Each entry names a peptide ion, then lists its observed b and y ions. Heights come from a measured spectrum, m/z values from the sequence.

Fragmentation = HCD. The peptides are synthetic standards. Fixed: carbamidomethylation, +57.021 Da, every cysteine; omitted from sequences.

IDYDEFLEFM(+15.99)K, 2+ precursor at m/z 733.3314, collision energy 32
147.113	20	y1
229.118	100	b2
294.148	47	y2
441.217	77	y3
507.209	14	b4
570.259	56	y4
636.251	7	b5
683.343	54	y5
783.320	9	b6
830.412	54	y6
959.454	39	y7
1025.446	4	b8
1074.481	49	y8
1237.545	38	y9
1352.572	44	y10

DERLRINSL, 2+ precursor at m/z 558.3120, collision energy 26
219.134	1	y2
401.178	1	b3
436.277	8	y7^2
449.249	1	b7^2
492.765	2	b8^2
500.799	100	y8^2
602.362	1	y5
715.446	2	y6

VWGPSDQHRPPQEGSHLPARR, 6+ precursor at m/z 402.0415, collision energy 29
175.119	51	y1
250.159	90	y4^2
250.489	15	y6^3
279.500	5	y7^3
286.155	24	b2
298.507	12	y8^3
306.701	24	y5^2
375.230	17	y6^2
416.558	7	y11^3
418.746	15	y7^2
447.257	61	y8^2
448.909	39	y12^3
499.310	100	y4
500.943	68	y13^3
511.778	46	y9^2
527.261	17	b5
546.629	95	y14^3
575.807	12	y10^2
589.315	49	y15^3
612.394	7	y5
624.334	17	y11^2
627.658	39	y16^3
656.668	85	y17^3
672.860	37	y12^2
757.860	5	b13^2
893.506	2	y8

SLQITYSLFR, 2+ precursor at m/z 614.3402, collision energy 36
175.119	22	y1
201.123	36	b2
322.187	11	y2
329.182	25	b3
435.271	8	y3
442.266	2	b4
522.303	33	y4
685.367	37	y5
786.414	100	y6
899.499	64	y7
1027.557	30	y8

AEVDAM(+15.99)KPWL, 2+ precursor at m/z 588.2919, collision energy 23
132.102	7	y1
201.087	99	b2
300.155	29	b3
318.181	5	y2
381.204	4	y6^2
415.182	14	b4
415.234	14	y3
486.219	7	b5
488.252	99	y8^2
522.745	10	b9^2
543.329	15	y4
552.773	6	y9^2
633.255	14	b6
690.364	26	y5
761.401	38	y6
858.403	7	b8
876.428	100	y7
975.497	81	y8
1044.482	12	b9

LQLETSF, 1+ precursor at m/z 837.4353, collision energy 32
166.086	6	y1
242.150	100	b2
253.118	12	y2
354.166	12	y3
355.234	25	b3
483.209	2	y4
484.277	7	b4
585.324	2	b5

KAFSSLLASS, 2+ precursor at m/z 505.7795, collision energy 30
106.050	37	y1
193.082	100	y2
200.139	4	b2
264.119	8	y3
317.682	1	b6^2
347.208	7	b3
374.224	12	b7^2
377.203	2	y4
409.742	7	b8^2
434.240	2	b4
453.258	7	b9^2
521.272	8	b5
634.356	84	b6
747.440	95	b7
818.477	90	b8
905.509	13	b9

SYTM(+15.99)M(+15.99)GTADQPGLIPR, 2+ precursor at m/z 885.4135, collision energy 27
175.119	5	y1
251.103	4	b2
272.172	100	y2
352.150	6	b3
385.256	40	y3
498.340	3	y4
499.186	6	b4
555.361	6	y5
636.324	3	y12^2
646.221	6	b5
652.414	76	y6
703.243	2	b6
709.842	15	y13^2
760.366	22	y14^2
780.473	27	y7
804.290	4	b7
875.327	3	b8
895.500	23	y8
966.537	25	y9
990.354	7	b9
1067.584	11	y10
1118.413	10	b10
1124.606	32	y11
1271.641	19	y12
1385.571	5	b13
1418.677	3	y13
1498.655	8	b14
1519.724	1	y14

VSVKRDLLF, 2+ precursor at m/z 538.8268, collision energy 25
166.086	10	y1
187.108	10	b2
279.170	9	y2
343.203	1	b6^2
392.254	1	y3
396.242	2	y6^2
399.745	9	b7^2
445.777	20	y7^2
456.287	100	b8^2
489.293	40	y8^2
570.372	2	b5
663.382	6	y5
685.399	5	b6
791.477	10	y6
798.483	10	b7
890.546	9	y7
911.567	7	b8
977.578	5	y8

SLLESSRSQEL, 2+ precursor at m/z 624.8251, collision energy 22
132.102	43	y1
201.123	70	b2
261.145	18	y2
314.207	39	b3
443.250	30	b4
476.235	14	y4
494.757	9	b9^2
524.767	84	y9^2
581.309	10	y10^2
632.336	11	y5
719.368	35	y6
773.415	23	b7
806.400	77	y7
860.447	100	b8
935.443	87	y8
988.506	39	b9
1048.527	65	y9

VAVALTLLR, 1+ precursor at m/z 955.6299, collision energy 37
171.113	10	b2
175.119	100	y1
270.181	21	b3
288.203	13	y2
341.218	44	b4
454.302	19	b5
502.335	25	y4
555.350	26	b6
668.434	18	b7

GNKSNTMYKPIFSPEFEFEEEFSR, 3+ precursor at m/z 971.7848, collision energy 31
172.072	13	b2
175.119	40	y1
262.151	17	y2
300.167	16	b3
387.199	29	b4
409.219	37	y3
501.242	11	b5
538.262	41	y4
602.289	21	b6
667.305	58	y5
723.315	31	y11^2
733.330	19	b7
766.831	8	y12^2
783.393	6	b14^2
796.347	48	y6
896.393	28	b8
943.416	100	y7
945.433	39	y15^2
1009.481	6	y16^2
1024.488	23	b9
1072.458	64	y8
1091.012	5	y17^2
1156.533	6	y18^2
1219.527	63	y9
1348.569	31	y10
1381.693	7	b12
1428.663	9	y23^2
1445.622	98	y11
1468.725	10	b13
1532.654	42	y12
1679.722	28	y13
1889.859	20	y15